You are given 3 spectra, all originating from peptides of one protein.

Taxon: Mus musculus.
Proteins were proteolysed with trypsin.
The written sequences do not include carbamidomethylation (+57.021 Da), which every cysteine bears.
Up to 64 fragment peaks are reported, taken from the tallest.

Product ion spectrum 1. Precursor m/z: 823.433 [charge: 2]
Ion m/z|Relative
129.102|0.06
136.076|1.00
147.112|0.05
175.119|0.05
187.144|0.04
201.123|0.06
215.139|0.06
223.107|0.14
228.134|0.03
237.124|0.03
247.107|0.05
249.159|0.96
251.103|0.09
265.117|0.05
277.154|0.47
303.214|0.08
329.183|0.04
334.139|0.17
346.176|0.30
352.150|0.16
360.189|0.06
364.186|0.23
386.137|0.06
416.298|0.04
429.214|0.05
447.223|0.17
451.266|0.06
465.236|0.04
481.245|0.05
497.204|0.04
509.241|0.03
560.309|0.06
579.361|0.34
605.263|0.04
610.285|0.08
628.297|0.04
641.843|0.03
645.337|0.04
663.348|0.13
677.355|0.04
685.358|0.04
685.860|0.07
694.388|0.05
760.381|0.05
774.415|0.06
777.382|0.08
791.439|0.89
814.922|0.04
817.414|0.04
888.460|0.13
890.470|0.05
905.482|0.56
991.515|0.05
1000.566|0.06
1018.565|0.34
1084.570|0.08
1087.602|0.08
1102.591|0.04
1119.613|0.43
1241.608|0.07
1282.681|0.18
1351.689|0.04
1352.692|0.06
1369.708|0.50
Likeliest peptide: YLSYTLNPDYIRK
Assignment confidence: secure
Other contenders: none
Ions assigned: 147.112 (y1) | 303.214 (y2) | 416.298 (y3) | 579.361 (y4) | 694.388 (y5) | 791.439 (y6) | 905.482 (y7) | 1018.565 (y8) | 1119.613 (y9) | 560.309 (y9²⁺) | 1282.681 (y10) | 641.843 (y10²⁺) | 1369.708 (y11) | 685.358 (y11²⁺) | 277.154 (b2) | 364.186 (b3) | 628.297 (b5) | 129.102 (y1-H2O) | 677.355 (y5-NH3) | 774.415 (y6-NH3) | 888.460 (y7-NH3) | 1102.591 (y9-NH3) | 1351.689 (y11-H2O) | 1352.692 (y11-NH3) | 346.176 (b3-H2O) | 509.241 (b4-H2O) | 610.285 (b5-H2O) | 249.159 (a2) | 814.922 (parent-NH3²⁺) | 187.144 (TL-CO internal) | 201.123 (LS internal) | 215.139 (TL internal) | 223.107 (SY-CO internal) | 228.134 (LN internal) | 237.124 (YT-CO internal) | 247.107 (YT-H2O internal) | 251.103 (SY internal) | 265.117 (YT internal) | 329.183 (TLN internal) | 334.139 (SYT-H2O internal) | 352.150 (SYT internal) | 465.236 (LSYT internal) | 645.337 (PDYIR internal) | 136.076 (imm. Y) | 685.860 (y11²⁺ iso1)

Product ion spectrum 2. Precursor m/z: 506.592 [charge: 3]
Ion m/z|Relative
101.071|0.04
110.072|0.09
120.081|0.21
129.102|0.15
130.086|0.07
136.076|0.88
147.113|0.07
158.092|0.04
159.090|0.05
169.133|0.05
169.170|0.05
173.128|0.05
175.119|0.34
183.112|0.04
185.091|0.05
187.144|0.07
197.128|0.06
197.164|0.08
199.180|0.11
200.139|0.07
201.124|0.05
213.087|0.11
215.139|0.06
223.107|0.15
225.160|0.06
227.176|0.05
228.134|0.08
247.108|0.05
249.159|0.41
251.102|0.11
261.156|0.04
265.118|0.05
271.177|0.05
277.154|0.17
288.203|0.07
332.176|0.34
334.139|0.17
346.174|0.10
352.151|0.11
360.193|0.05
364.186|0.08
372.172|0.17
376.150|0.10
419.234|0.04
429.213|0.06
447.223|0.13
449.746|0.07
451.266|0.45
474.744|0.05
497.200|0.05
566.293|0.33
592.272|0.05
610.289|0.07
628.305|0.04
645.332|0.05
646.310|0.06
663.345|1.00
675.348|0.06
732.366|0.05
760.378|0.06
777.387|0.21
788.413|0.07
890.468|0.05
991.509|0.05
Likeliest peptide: YLSYTLNPDYIR
Assignment confidence: secure
Other contenders: none
Ions assigned: 175.119 (y1) | 288.203 (y2) | 451.266 (y3) | 566.293 (y4) | 663.345 (y5) | 332.176 (y5²⁺) | 777.387 (y6) | 890.468 (y7) | 277.154 (b2) | 364.186 (b3) | 158.092 (y1-NH3) | 271.177 (y2-NH3) | 645.332 (y5-H2O) | 346.174 (b3-H2O) | 610.289 (b5-H2O) | 249.159 (a2) | 173.128 (LS-CO internal) | 183.112 (LS-H2O internal) | 185.091 (PD-CO internal) | 187.144 (TL-CO internal) | 197.128 (TL-H2O internal) | 200.139 (LN-CO internal) | 201.124 (LS internal) | 213.087 (PD internal) | 215.139 (TL internal) | 223.107 (SY-CO internal) | 228.134 (LN internal) | 247.108 (YT-H2O internal) | 251.102 (SY internal) | 265.118 (YT internal) | 334.139 (SYT-H2O internal) | 352.151 (SYT internal) | 376.150 (PDY internal) | 136.076 (imm. Y)

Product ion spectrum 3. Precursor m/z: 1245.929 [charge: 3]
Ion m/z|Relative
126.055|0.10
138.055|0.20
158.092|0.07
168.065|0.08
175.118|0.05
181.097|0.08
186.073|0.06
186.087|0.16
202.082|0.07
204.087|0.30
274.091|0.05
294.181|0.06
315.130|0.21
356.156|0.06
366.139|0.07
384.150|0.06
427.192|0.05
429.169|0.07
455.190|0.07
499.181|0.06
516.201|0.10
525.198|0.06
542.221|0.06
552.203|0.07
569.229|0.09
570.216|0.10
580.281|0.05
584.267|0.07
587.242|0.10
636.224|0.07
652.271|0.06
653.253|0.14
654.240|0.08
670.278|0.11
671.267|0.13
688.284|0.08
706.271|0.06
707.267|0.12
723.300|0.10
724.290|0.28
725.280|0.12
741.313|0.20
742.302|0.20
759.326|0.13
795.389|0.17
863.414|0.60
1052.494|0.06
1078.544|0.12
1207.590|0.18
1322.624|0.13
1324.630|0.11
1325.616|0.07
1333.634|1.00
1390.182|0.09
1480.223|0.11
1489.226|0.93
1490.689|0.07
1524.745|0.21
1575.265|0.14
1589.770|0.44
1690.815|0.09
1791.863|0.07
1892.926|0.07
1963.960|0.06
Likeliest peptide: NAENSATAPTLPGSTSATTATTTPAVDESKPWNQYR
Assignment confidence: secure
Other contenders: none
Ions assigned: 175.118 (y1) | 580.281 (y4) | 863.414 (y6) | 1078.544 (y8) | 1207.590 (y9) | 1322.624 (y10) | 1589.770 (y13) | 795.389 (y13²⁺) | 1690.815 (y14) | 1791.863 (y15) | 1892.926 (y16) | 1963.960 (y17) | 1333.634 (y25²⁺) | 1390.182 (y26²⁺) | 1489.226 (y28²⁺) | 1524.745 (y29²⁺) | 1575.265 (y30²⁺) | 186.087 (b2) | 315.130 (b3) | 429.169 (b4) | 516.201 (b5) | 587.242 (b6) | 688.284 (b7) | 759.326 (b8) | 1324.630 (y25-H2O²⁺) | 1480.223 (y28-H2O²⁺) | 499.181 (b5-NH3) | 569.229 (b6-H2O) | 570.216 (b6-NH3) | 670.278 (b7-H2O) | 671.267 (b7-NH3) | 741.313 (b8-H2O) | 742.302 (b8-NH3) | 1052.494 (b11-H2O) | 158.092 (a2) | 202.082 (NS internal)

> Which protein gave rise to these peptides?
Aminopeptidase N (Anpep, P97449).

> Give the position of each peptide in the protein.
NAENSATAPTLPGSTSATTATTTPAVDESKPWNQYR (40-75), YLSYTLNPDYIR (843-854), YLSYTLNPDYIRK (843-855).

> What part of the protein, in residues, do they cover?
Coverage by residue: 49 of 966 (5%).